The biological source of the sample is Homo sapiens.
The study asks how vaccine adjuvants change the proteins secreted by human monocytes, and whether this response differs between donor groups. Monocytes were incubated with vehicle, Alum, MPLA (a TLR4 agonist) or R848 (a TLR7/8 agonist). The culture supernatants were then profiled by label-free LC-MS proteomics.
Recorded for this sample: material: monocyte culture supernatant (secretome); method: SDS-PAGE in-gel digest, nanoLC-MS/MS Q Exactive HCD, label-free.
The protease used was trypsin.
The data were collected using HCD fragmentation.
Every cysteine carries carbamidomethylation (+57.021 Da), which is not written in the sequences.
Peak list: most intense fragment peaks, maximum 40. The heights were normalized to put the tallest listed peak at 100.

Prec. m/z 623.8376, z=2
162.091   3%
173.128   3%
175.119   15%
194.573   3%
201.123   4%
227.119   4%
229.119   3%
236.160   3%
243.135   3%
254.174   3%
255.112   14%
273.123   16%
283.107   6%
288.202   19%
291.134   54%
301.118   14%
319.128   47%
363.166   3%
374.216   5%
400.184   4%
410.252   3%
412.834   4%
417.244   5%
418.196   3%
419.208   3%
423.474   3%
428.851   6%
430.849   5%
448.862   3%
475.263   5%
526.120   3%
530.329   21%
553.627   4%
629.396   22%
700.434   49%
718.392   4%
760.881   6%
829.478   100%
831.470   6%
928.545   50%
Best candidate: [+42.0106]-EFVEAVLELR
Confidence: near certain
PTMs: acetylation on the N-terminus; Molecular formula: C57H91N13O18; Monoisotopic mass: 1245.6605 Da; Bonds covered: 8 of 9; Protein's organism: Homo sapiens; Order not shown by the fragments: E1-F2
Peak labels: 829.478 y7 | 291.134 a2 | 928.545 y8 | 700.434 y6 | 319.128 b2 | 629.396 y5 | 530.329 y4 | 288.202 y2 | 175.119 y1 | 301.118 b2-H2O | 417.244 y3 | 201.123 int. VE-CO | 400.184 b3-H2O | 243.135 int. LE | 418.196 b3 | 229.119 int. VE